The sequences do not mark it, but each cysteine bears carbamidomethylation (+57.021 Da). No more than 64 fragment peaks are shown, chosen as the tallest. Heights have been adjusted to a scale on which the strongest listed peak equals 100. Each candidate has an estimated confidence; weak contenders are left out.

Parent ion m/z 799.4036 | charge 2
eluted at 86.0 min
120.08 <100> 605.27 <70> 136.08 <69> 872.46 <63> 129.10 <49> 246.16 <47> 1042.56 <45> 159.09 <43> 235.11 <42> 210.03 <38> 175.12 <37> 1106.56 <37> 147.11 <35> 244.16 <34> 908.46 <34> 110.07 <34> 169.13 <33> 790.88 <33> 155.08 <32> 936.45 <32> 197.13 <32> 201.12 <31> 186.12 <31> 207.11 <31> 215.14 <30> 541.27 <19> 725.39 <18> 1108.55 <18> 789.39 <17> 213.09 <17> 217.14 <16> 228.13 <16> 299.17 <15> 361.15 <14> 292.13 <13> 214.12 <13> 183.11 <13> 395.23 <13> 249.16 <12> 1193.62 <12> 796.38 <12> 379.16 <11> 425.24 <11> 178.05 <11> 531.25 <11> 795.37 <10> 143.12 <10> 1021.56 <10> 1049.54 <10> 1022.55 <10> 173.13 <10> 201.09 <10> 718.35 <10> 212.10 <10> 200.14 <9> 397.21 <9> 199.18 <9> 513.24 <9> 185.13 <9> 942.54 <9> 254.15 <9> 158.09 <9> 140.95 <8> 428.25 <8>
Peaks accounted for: {"120.08": "Imm-F", "158.09": "y1-NH3", "175.12": "y1", "207.11": "a2", "235.11": "b2", "292.13": "b3", "361.15": "b4-H2O", "379.16": "b4", "531.25": "b6-H2O", "541.27": "y5-CH4SO", "605.27": "y5", "718.35": "y6", "725.39": "y7-CH4SO", "789.39": "y7", "790.88": "p-NH3++", "872.46": "y8-CH4SO", "936.45": "y8", "1042.56": "y10-CH4SO", "1049.54": "y9", "1106.56": "y10"}
Candidate: SFGSIGIFAIPEM[Oxidation]GR
Conf.: near certain, 99%
PTMs: oxidation on M13
Elemental formula: C72H112N18O21S
Calculated monoisotopic mass: 1596.7970 Da
Backbone bonds with an ion: 10 of 14
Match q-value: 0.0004
Residues the ladder does not order: S1-F2, P11-G14

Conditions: Enzyme used for proteolysis: trypsin. Measurements were performed with Q Exactive HF as the instrument.